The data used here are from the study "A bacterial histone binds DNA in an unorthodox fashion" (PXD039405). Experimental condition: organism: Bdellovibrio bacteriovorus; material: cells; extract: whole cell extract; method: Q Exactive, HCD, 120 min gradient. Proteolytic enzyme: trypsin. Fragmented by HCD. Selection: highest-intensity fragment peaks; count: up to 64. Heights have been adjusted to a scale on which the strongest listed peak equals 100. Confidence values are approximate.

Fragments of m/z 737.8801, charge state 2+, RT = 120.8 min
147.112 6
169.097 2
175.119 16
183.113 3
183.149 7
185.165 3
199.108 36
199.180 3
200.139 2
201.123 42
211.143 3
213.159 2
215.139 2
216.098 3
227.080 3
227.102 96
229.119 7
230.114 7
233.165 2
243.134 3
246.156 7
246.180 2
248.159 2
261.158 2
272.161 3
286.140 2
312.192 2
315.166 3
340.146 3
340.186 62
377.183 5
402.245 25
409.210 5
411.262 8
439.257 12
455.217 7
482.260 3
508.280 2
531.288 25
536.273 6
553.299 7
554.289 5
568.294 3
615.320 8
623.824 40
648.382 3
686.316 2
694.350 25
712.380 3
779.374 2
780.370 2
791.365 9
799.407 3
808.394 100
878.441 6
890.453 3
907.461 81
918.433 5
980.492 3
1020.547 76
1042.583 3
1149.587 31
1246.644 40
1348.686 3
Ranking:
#1 DIPELVNYEGVAR	99%
PTMs: none; Theoretical neutral mass: 1473.7464 Da; Precursor error: -0.5 ppm; Intensity explained: 86%; Backbone bonds with an ion: 10 of 12; Neutral mass: 1473.746 Da; Order not fixed by the main ion series: D1-I2, G10-V11
Labelled peaks: 175.119 [y1], 183.149 [int IP-28], 185.165 [int LV-28], 199.108 [int PE-28], 201.123 [a2], 211.143 [int IP], 213.159 [int LV], 215.139 [int EL-28], 227.102 [int PE], 229.119 [b2], 243.134 [int EL], 246.156 [y2], 286.140 [int EGV], 340.186 [int IPE], 377.183 [int VNY], 402.245 [y4], 439.257 [int PELV], 455.217 [b4], 531.288 [y5], 553.299 [int PELVN], 568.294 [b5], 623.824 [y11(2+)], 694.350 [y6], 791.365 [y7-17], 808.394 [y7], 907.461 [y8], 1020.547 [y9], 1149.587 [y10], 1246.644 [y11]